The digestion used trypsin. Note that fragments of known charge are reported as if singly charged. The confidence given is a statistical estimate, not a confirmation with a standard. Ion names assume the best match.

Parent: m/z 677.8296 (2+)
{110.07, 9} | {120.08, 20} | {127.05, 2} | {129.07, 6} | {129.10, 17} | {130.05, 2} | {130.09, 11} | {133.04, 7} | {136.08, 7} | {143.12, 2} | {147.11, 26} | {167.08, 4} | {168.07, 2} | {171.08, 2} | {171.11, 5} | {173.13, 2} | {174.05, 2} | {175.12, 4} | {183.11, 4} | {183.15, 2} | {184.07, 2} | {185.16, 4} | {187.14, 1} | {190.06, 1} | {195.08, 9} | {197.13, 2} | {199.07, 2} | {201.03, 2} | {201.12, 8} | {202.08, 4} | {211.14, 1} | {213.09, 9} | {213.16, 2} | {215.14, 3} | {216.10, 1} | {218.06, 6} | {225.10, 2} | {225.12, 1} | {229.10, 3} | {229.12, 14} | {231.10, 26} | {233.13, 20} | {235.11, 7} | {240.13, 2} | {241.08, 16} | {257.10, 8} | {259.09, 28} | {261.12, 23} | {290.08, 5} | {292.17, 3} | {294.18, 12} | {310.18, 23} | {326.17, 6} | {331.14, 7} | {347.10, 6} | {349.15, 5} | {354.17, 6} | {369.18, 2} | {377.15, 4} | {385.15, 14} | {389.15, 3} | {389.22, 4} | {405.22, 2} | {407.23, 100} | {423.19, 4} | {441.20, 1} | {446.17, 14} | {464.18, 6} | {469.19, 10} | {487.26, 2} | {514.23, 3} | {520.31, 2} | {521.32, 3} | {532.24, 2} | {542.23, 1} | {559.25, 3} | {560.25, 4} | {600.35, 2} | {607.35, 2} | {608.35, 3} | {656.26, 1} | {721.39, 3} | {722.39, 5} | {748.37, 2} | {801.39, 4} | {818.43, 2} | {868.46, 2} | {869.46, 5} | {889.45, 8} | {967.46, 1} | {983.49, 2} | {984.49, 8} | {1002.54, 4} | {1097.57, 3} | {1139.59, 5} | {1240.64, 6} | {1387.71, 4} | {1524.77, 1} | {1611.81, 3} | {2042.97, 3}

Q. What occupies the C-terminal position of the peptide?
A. Lysine (K)

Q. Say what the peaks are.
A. {"407.23": "y3", "259.09": "b2", "147.11": "y1", "231.10": "a2", "261.12": "internal-PY", "310.18": "y2", "120.08": "imm F", "233.13": "internal-PY-CO", "129.10": "y1-H2O", "241.08": "b2-H2O", "229.12": "internal-ID", "130.09": "y1-NH3", "469.19": "b4-H2O", "201.12": "internal-SI", "136.08": "imm Y", "331.14": "internal-FNS-H2O", "464.18": "internal-DFNS", "354.17": "b3-H2O", "349.15": "internal-FNS", "183.11": "internal-SI-H2O", "389.22": "y3-H2O", "202.08": "internal-NS", "377.15": "internal-DFN", "292.17": "y2-H2O", "721.39": "y6", "184.07": "internal-NS-H2O", "183.15": "internal-IP-CO", "173.13": "internal-SI-CO", "520.31": "y4", "868.46": "y7", "607.35": "y5", "983.49": "y8", "211.14": "internal-IP"}

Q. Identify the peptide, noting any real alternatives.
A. EEIDFNSIPYK
Certainty: confident

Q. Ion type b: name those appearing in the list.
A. b2.

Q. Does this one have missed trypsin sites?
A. Zero missed sites.

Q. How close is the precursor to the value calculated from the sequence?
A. The calculated m/z is 677.8299, so the error is -0.4 ppm.

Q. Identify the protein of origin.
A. ATP-dependent RNA helicase (LOC118274632, A0A9R0DCD9, Spodoptera frugiperda), residues 481 to 491.